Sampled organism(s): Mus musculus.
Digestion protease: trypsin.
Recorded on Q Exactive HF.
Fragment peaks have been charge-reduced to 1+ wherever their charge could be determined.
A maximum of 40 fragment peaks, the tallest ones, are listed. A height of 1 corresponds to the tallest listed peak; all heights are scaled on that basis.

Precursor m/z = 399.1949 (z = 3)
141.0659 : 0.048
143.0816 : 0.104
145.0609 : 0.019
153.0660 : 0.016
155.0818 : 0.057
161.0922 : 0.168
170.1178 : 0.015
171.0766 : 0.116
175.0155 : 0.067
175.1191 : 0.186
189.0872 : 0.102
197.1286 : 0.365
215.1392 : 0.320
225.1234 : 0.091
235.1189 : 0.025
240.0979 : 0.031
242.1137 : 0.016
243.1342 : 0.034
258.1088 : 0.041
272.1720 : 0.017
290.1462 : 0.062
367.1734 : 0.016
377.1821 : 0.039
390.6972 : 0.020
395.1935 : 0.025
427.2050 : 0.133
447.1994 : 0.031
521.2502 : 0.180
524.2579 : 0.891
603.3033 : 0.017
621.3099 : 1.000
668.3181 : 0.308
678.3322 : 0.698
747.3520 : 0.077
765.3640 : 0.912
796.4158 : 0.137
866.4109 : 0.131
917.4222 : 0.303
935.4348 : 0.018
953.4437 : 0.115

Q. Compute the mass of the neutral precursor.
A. 1194.563 Da [(m/z − 1.00728) × 3].

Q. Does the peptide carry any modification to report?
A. Modifications to report: none.

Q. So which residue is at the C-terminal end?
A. R (arginine).

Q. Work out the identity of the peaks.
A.
175.1191 y1+
290.1462 y2+
427.2050 y3+
524.2579 y4+
621.3099 y5+
678.3322 y6+
765.3640 y7+
866.4109 y8+
953.4437 y9+
243.1342 b2+
603.3033 y5-H2O+
747.3520 y7-H2O+
935.4348 y9-H2O+
225.1234 b2-H2O+
215.1392 a2+
145.0609 int. SG
155.0818 int. GP
161.0922 int. ST-CO
171.0766 int. ST-H2O
189.0872 int. ST
235.1189 int. PH
242.1137 int. SGP
447.1994 int. PPHD

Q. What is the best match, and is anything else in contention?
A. ELSTSGPPHDR - 0.99

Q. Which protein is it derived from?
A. Interferon-induced, double-stranded RNA-activated protein kinase (Eif2ak2, Q03963), residues 28 to 38.

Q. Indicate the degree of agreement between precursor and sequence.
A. The computed m/z is 399.1949; the error is therefore 0.0 ppm.